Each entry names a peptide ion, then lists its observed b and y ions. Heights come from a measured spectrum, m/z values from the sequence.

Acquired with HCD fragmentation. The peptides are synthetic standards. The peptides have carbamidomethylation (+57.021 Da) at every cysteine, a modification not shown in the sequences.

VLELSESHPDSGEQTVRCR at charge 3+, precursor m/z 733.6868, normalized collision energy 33
mz:175.119 int:60 <y(1)>
mz:213.160 int:460 <b(2)>
mz:342.202 int:310 <b(3)>
mz:410.216 int:50 <y(6)++>
mz:455.286 int:30 <b(4)>
mz:546.764 int:330 <y(9)++>
mz:554.269 int:40 <b(10)++>
mz:604.278 int:50 <y(10)++>
mz:652.804 int:859 <y(11)++>
mz:721.334 int:280 <y(12)++>
mz:764.850 int:500 <y(13)++>
mz:819.425 int:30 <y(6)>
mz:829.371 int:290 <y(14)++>
mz:872.887 int:999 <y(15)++>
mz:929.429 int:619 <y(16)++>
mz:993.950 int:769 <y(17)++>
mz:1050.492 int:130 <y(18)++>
mz:1092.521 int:120 <y(9)>
mz:1304.601 int:30 <y(11)>

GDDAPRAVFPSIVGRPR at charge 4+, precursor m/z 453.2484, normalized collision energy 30
mz:173.056 int:120 <b(2)>
mz:175.119 int:20 <y(1)>
mz:272.172 int:10 <y(2)>
mz:288.083 int:70 <b(3)>
mz:292.685 int:20 <y(5)++>
mz:294.515 int:90 <y(8)+++>
mz:343.538 int:10 <y(9)+++>
mz:349.227 int:20 <y(6)++>
mz:392.743 int:70 <y(7)++>
mz:441.269 int:480 <y(8)++>
mz:452.274 int:20 <y(12)+++>
mz:484.625 int:500 <y(13)+++>
mz:485.294 int:160 <y(4)>
mz:508.304 int:470 <y(14)+++>
mz:514.804 int:120 <y(9)++>
mz:546.646 int:999 <y(15)+++>
mz:584.363 int:30 <y(5)>
mz:584.988 int:60 <y(16)+++>
mz:599.856 int:20 <y(11)++>
mz:683.311 int:20 <b(7)>
mz:782.379 int:50 <b(8)>
mz:929.448 int:10 <b(9)>

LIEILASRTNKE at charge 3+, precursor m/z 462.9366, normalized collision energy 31
mz:148.060 int:150 <y(1)>
mz:227.175 int:509 <b(2)>
mz:276.155 int:110 <y(2)>
mz:356.218 int:290 <b(3)>
mz:367.693 int:30 <y(6)++>
mz:390.198 int:20 <y(3)>
mz:403.212 int:200 <y(7)++>
mz:459.754 int:669 <y(8)++>
mz:469.302 int:20 <b(4)>
mz:491.246 int:30 <y(4)>
mz:516.296 int:470 <y(9)++>
mz:580.817 int:999 <y(10)++>
mz:637.359 int:280 <y(11)++>
mz:647.347 int:50 <y(5)>
mz:734.379 int:280 <y(6)>
mz:805.416 int:609 <y(7)>
mz:918.500 int:599 <y(8)>
mz:1031.584 int:70 <y(9)>
mz:1160.627 int:20 <y(10)>

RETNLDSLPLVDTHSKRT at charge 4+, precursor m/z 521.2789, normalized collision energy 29
mz:286.151 int:10 <b(2)>
mz:307.666 int:20 <b(5)++>
mz:365.204 int:30 <y(6)++>
mz:385.216 int:250 <y(10)+++>
mz:387.199 int:10 <b(3)>
mz:408.696 int:40 <b(7)++>
mz:422.717 int:10 <y(7)++>
mz:472.251 int:100 <y(8)++>
mz:491.294 int:30 <y(4)>
mz:501.242 int:170 <b(4)>
mz:528.793 int:80 <y(9)++>
mz:577.320 int:999 <y(10)++>
mz:614.326 int:60 <b(5)>
mz:628.353 int:20 <y(5)>
mz:633.862 int:30 <y(11)++>
mz:677.378 int:70 <y(12)++>
mz:729.353 int:80 <b(6)>
mz:734.891 int:40 <y(13)++>
mz:816.385 int:180 <b(7)>
mz:844.427 int:50 <y(7)>
mz:929.469 int:70 <b(8)>
mz:943.496 int:50 <y(8)>

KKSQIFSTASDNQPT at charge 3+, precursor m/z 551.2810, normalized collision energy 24
mz:120.066 int:40 <y(1)>
mz:129.102 int:40 <b(2)++>
mz:217.118 int:999 <y(2)>
mz:293.190 int:10 <b(5)++>
mz:345.177 int:10 <y(3)>
mz:366.724 int:30 <b(6)++>
mz:410.240 int:20 <b(7)++>
mz:460.764 int:30 <b(8)++>
mz:472.288 int:10 <b(4)>
mz:496.282 int:110 <b(9)++>
mz:539.798 int:60 <b(10)++>
mz:585.372 int:50 <b(5)>
mz:597.312 int:50 <b(11)++>
mz:654.333 int:160 <b(12)++>
mz:661.279 int:10 <y(6)>
mz:718.362 int:769 <b(13)++>
mz:732.440 int:40 <b(6)>
mz:766.889 int:10 <b(14)++>
mz:819.472 int:30 <b(7)>
mz:920.520 int:10 <b(8)>
mz:991.557 int:20 <b(9)>
mz:1307.659 int:10 <b(12)>

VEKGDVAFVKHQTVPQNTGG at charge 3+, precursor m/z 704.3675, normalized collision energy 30
mz:133.061 int:70 <y(2)>
mz:229.118 int:150 <b(2)>
mz:234.108 int:180 <y(3)>
mz:348.151 int:100 <y(4)>
mz:529.262 int:90 <b(5)>
mz:573.263 int:639 <y(6)>
mz:628.330 int:120 <b(6)>
mz:669.862 int:80 <b(12)++>
mz:699.367 int:200 <b(7)>
mz:720.386 int:170 <b(13)++>
mz:769.920 int:999 <b(14)++>
mz:818.446 int:80 <b(15)++>
mz:846.436 int:70 <b(8)>
mz:882.476 int:250 <b(16)++>
mz:939.497 int:140 <b(17)++>
mz:941.992 int:90 <y(18)++>

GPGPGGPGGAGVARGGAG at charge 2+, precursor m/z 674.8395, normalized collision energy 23
mz:155.081 int:80 <b(2)>
mz:212.103 int:50 <b(3)>
mz:309.156 int:30 <b(4)>
mz:366.177 int:180 <b(5)>
mz:417.220 int:50 <y(5)>
mz:423.199 int:340 <b(6)>
mz:463.744 int:60 <y(12)++>
mz:488.258 int:100 <y(6)>
mz:492.254 int:40 <y(13)++>
mz:520.251 int:10 <b(7)>
mz:544.783 int:130 <b(14)++>
mz:569.292 int:999 <y(15)++>
mz:573.294 int:50 <b(15)++>
mz:577.273 int:30 <b(8)>
mz:587.326 int:20 <y(7)>
mz:597.802 int:869 <y(16)++>
mz:601.805 int:70 <b(16)++>
mz:634.294 int:40 <b(9)>
mz:637.323 int:220 <b(17)++>
mz:644.347 int:150 <y(8)>
mz:646.329 int:260 <y(17)++>
mz:705.331 int:50 <b(10)>
mz:715.385 int:70 <y(9)>
mz:762.353 int:10 <b(11)>
mz:772.406 int:80 <y(10)>
mz:829.427 int:60 <y(11)>
mz:861.421 int:40 <b(12)>
mz:926.480 int:480 <y(12)>
mz:932.458 int:20 <b(13)>
mz:983.502 int:180 <y(13)>
mz:1040.523 int:60 <y(14)>
mz:1137.576 int:40 <y(15)>
mz:1194.597 int:160 <y(16)>

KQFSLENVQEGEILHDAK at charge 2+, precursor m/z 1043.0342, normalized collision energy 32
mz:147.113 int:50 <y(1)>
mz:218.150 int:220 <y(2)>
mz:257.161 int:150 <b(2)>
mz:333.177 int:400 <y(3)>
mz:404.229 int:210 <b(3)>
mz:470.236 int:999 <y(4)>
mz:583.320 int:390 <y(5)>
mz:604.345 int:150 <b(5)>
mz:696.404 int:160 <y(6)>
mz:733.388 int:200 <b(6)>
mz:847.431 int:100 <b(7)>
mz:882.468 int:380 <y(8)>
mz:934.463 int:370 <b(16)++>
mz:946.499 int:190 <b(8)>
mz:978.987 int:100 <y(17)++>
mz:1011.511 int:220 <y(9)>
mz:1074.558 int:120 <b(9)>
mz:1139.569 int:170 <y(10)>
mz:1238.638 int:160 <y(11)>
mz:1352.680 int:300 <y(12)>
mz:1389.664 int:90 <b(12)>
mz:1481.723 int:160 <y(13)>
mz:1594.807 int:140 <y(14)>
mz:1615.833 int:120 <b(14)>
mz:1681.839 int:240 <y(15)>
mz:1828.908 int:100 <y(16)>

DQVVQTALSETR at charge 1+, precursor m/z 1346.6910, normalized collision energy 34
mz:175.119 int:300 <y(1)>
mz:244.093 int:210 <b(2)>
mz:276.167 int:589 <y(2)>
mz:343.161 int:350 <b(3)>
mz:405.209 int:40 <y(3)>
mz:442.230 int:190 <b(4)>
mz:492.241 int:80 <y(4)>
mz:570.288 int:70 <b(5)>
mz:605.325 int:60 <y(5)>
mz:671.336 int:100 <b(6)>
mz:676.362 int:90 <y(6)>
mz:742.373 int:100 <b(7)>
mz:777.410 int:70 <y(7)>
mz:855.457 int:80 <b(8)>
mz:905.469 int:50 <y(8)>
mz:942.489 int:20 <b(9)>
mz:1004.537 int:30 <y(9)>
mz:1103.605 int:30 <y(10)>
mz:1231.664 int:999 <y(11)>